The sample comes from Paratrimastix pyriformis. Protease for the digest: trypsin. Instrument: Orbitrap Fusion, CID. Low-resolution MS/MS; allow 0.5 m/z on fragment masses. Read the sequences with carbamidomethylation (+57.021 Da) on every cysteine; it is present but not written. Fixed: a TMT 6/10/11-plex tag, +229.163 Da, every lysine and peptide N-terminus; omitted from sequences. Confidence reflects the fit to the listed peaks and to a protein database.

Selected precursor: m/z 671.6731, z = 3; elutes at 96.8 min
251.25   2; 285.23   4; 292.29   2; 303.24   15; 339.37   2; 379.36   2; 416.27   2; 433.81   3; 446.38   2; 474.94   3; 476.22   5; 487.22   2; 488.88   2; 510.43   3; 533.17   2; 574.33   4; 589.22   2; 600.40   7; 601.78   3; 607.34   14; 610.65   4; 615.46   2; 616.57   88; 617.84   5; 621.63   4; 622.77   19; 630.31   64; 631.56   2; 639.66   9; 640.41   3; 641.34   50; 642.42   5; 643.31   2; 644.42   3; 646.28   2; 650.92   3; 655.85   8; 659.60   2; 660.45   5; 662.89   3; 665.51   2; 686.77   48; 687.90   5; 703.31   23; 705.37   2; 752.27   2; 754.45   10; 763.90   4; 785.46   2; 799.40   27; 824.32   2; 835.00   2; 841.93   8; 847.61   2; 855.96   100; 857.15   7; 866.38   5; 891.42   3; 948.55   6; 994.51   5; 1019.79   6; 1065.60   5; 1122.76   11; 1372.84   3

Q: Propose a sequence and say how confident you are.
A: DASAEYQAGHIPGAIHF, confident

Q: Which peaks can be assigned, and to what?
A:
855.96 → b15²⁺
616.57 → b16³⁺
630.31 → b10²⁺
641.34 → y6
686.77 → b11²⁺
799.40 → y15²⁺ or b14²⁺
703.31 → b5
303.24 → y2
1122.76 → b9
754.45 → y7
655.85 → y12²⁺
948.55 → y9
642.42 → y6 iso1
866.38 → b6
994.51 → b7
1065.60 → b8
763.90 → b13²⁺
285.23 → y2-H2O
891.42 → y8
510.43 → y10²⁺
1372.84 → b11
446.38 → y8²⁺
487.22 → y4

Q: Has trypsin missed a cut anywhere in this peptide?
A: It has none.

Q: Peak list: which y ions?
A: y2, y4, y6, y7, y8, y9, y10 and y12.

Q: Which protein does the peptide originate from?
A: Sulfurtransferase (PAPYR_10709, A0ABQ8U5C7), residues 185 to 201.